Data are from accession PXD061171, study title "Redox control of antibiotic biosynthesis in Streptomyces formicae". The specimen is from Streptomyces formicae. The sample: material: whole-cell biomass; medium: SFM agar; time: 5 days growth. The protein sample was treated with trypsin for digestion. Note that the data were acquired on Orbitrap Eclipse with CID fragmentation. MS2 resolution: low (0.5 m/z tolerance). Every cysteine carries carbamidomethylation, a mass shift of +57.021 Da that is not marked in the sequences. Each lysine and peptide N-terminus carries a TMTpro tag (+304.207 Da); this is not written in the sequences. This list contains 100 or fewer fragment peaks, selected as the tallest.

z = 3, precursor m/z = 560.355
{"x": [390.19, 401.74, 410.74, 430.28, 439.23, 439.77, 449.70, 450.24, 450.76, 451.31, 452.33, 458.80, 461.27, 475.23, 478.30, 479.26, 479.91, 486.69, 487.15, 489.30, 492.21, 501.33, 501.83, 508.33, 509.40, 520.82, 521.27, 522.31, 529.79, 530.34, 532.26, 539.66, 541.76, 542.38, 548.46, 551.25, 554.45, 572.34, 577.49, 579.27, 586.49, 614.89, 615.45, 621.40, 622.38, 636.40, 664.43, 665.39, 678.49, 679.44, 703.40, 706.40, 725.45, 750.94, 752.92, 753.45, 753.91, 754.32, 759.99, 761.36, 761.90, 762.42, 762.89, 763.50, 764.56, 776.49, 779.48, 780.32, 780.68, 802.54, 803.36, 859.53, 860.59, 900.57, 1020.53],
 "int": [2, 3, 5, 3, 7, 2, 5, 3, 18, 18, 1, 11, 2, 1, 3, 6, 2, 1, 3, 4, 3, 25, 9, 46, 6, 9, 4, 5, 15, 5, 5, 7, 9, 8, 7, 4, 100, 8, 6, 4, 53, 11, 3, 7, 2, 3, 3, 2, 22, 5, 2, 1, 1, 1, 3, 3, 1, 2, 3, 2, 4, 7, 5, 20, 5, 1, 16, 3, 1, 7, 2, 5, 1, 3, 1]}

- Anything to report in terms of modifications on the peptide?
  No, there is none to report.

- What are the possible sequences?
  LVFVHTGIGK, probability 99%

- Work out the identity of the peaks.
  m/z 450.76: b5^2
m/z 451.31: y1
m/z 452.33: y1 iso1
m/z 458.80: y6^2
m/z 501.33: b6^2
m/z 508.33: y2
m/z 509.40: y2 iso1
m/z 520.82: b7-H2O^2
m/z 529.79: b7^2
m/z 554.45: prec-H2O^3
m/z 586.49: b8^2
m/z 614.89: b9^2
m/z 621.40: y3
m/z 622.38: y3 iso1
m/z 636.40: a3
m/z 664.43: b3
m/z 678.49: y4
m/z 679.44: y4 iso1
m/z 763.50: b4
m/z 764.56: b4 iso1
m/z 779.48: y5
m/z 780.32: y5 iso1
m/z 900.57: b5